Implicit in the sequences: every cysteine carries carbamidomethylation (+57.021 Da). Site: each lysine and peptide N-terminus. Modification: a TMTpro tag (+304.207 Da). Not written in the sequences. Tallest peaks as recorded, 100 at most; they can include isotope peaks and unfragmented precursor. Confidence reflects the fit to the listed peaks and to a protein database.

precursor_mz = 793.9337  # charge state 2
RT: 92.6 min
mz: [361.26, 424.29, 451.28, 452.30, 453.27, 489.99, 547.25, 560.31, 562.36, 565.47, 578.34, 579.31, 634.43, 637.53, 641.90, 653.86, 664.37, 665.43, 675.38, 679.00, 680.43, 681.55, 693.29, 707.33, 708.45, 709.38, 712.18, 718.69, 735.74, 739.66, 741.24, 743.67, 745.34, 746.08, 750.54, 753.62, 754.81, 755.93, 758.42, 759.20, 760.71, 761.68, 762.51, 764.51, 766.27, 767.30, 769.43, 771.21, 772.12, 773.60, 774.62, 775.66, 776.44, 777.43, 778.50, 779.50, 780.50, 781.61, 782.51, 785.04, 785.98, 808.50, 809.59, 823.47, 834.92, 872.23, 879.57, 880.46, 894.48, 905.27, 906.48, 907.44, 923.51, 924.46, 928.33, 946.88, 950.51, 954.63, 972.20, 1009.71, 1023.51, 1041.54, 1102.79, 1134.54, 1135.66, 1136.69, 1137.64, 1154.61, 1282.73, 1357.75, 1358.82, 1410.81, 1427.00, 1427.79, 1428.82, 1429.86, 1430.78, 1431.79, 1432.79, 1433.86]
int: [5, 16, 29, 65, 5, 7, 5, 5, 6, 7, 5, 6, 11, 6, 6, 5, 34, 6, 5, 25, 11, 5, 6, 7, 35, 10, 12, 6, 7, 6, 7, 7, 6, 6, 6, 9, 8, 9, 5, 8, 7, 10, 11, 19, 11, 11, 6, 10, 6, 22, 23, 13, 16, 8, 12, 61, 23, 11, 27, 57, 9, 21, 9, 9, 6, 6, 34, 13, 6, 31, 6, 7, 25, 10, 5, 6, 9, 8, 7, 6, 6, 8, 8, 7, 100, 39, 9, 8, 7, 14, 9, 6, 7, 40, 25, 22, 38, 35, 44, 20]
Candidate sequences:
1) FPDDQTQK [very strong, 98%]
Modifications: only the fixed ones
Calculated mass: 1585.8597 Da
Mass error: -4.3 ppm
Share of listed intensity explained: 36%
Protein: Golgin subfamily A member 4 (GOLGA4, Q13439)
Position in protein: 2204-2211
Neutral mass: 1585.853 Da
Peak identities:
424.29 → a1
451.28 → y1
452.30 → b1
453.27 → b1 isotope
562.36 → y2-17
579.31 → y2
664.37 → b3
665.43 → b3 isotope
680.43 → y3
681.55 → y3 isotope
779.50 → b4
780.50 → b4 isotope
785.04 → precursor-18^2
808.50 → y4
809.59 → y4 isotope
907.44 → b5
923.51 → y5
924.46 → y5 isotope
1135.66 → y7
1136.69 → y7 isotope

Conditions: The material is from Homo sapiens. Sample details: strain: HEK293A; material: cells; extract: streptavidin pulldown of biotinylated proteins; multiplexed conditions: Galphaq(Q209L)-TurboID, Galphaq(wild type)-TurboID, TurboID-CaaX control. The proteins had been digested by trypsin. The instrument was Orbitrap Fusion, and the fragmentation method was CID. Fragments were measured at unit resolution, so match them within 0.5 m/z.